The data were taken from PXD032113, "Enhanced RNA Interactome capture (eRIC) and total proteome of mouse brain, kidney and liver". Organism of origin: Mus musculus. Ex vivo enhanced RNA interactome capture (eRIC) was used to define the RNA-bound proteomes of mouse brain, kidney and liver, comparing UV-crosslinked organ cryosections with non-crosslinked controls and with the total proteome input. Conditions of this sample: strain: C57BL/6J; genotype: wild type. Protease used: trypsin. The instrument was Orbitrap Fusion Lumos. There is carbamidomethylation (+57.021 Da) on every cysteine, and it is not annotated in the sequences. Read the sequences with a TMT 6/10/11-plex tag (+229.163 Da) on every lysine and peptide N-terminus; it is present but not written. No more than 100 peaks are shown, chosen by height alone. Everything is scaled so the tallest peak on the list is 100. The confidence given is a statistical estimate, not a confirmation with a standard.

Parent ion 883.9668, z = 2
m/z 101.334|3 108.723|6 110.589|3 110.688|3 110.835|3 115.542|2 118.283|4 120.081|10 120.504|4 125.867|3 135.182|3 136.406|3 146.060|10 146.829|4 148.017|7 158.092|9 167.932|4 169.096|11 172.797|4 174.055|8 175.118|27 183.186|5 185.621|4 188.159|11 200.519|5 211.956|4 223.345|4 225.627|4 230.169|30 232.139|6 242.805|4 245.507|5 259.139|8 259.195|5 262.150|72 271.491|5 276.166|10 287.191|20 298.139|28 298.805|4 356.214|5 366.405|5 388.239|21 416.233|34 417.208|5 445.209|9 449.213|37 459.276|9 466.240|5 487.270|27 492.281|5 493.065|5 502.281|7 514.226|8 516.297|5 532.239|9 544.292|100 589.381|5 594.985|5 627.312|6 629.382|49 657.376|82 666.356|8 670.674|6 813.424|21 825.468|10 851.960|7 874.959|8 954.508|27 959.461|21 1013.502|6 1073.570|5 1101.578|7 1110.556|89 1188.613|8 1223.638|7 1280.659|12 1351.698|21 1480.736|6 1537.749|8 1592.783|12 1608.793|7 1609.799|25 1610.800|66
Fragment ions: 175.118: y1 | 276.166: y2 | 466.240: y3 | 666.356: y5 | 813.424: y6 | 1013.502: y8 | 1110.556: y9 | 1223.638: y10 | 1280.659: y11 | 1351.698: y12 | 1480.736: y13 | 287.191: b1 | 416.233: b2 | 487.270: b3 | 544.292: b4 | 657.376: b5 | 825.468: b7 | 954.508: b8 | 1101.578: b9 | 1188.613: b10 | 158.092: y1-NH3 | 259.139: y2-NH3 | 449.213: y3-NH3 | 259.195: a1 | 388.239: a2 | 459.276: a3 | 516.297: a4 | 629.382: a5 | 874.959: p-H2O^2 | 169.096: PA internal | 298.139: PAE internal | 445.209: PAEF internal | 532.239: PAEFS internal | 120.081: immonium F | 230.169: cleaved tag
Likeliest peptide: GEAGIPAEFSIW(kyn)TR, probability 0.90
Modifications: oxidation to kynurenine on W12
Chemical formula: C77[13C]4H124N19[15N]O24
Theoretical neutral mass: 1765.9202 Da
Share of listed intensity explained: 65%
Protein: Filamin-B (Flnb, Q80X90)
Order not fixed by the main ion series: none